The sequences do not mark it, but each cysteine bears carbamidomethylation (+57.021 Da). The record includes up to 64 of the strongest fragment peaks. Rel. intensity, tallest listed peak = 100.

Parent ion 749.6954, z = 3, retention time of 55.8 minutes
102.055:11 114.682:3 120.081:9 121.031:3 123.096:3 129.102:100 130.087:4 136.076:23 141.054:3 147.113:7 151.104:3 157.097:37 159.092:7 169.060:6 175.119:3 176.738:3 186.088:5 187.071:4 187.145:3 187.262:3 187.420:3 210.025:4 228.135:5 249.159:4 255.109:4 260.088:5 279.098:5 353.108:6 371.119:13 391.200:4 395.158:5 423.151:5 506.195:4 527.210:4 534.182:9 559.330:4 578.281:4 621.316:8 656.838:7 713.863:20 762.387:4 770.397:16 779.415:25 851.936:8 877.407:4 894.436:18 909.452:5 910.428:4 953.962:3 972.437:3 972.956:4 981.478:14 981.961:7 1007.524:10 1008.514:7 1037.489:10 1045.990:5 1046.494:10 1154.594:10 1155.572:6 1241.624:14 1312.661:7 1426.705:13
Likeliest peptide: GVEGSDYINASFIDGYRQQK (0.50); alternatively GVEGSDYINASFLDGYRQQK (0.50)
Mass alone cannot separate the I and L versions.
Assigned peaks, taking the likeliest candidate: 147.113 [y1]; 559.330 [y4]; 779.415 [y6]; 894.436 [y7]; 1007.524 [y8]; 1154.594 [y9]; 1241.624 [y10]; 621.316 [y10 2+]; 1312.661 [y11]; 656.838 [y11 2+]; 1426.705 [y12]; 713.863 [y12 2+]; 770.397 [y13 2+]; 851.936 [y14 2+]; 909.452 [y15 2+]; 981.478 [y17 2+]; 1045.990 [y18 2+]; 157.097 [b2]; 130.087 [y1-NH3]; 762.387 [y6-NH3]; 877.407 [y7-NH3]; 972.956 [y17-NH3 2+]; 527.210 [b6-H2O]; 129.102 [a2]; 169.060 [int EG-H2O]; 186.088 [int NA]; 187.071 [int EG]; 228.135 [int IN]; 260.088 [int GSD]; 279.098 [int DY]; 391.200 [int YIN]; 423.151 [int GSDY]; 102.055 [immonium E]; 120.081 [immonium F]; 136.076 [immonium Y]; 1046.494 [y18 2+ isotope]

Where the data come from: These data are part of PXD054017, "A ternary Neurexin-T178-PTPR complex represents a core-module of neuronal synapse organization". Organisms in this study: Mus musculus and Rattus norvegicus. Proteins were cut into peptides with trypsin.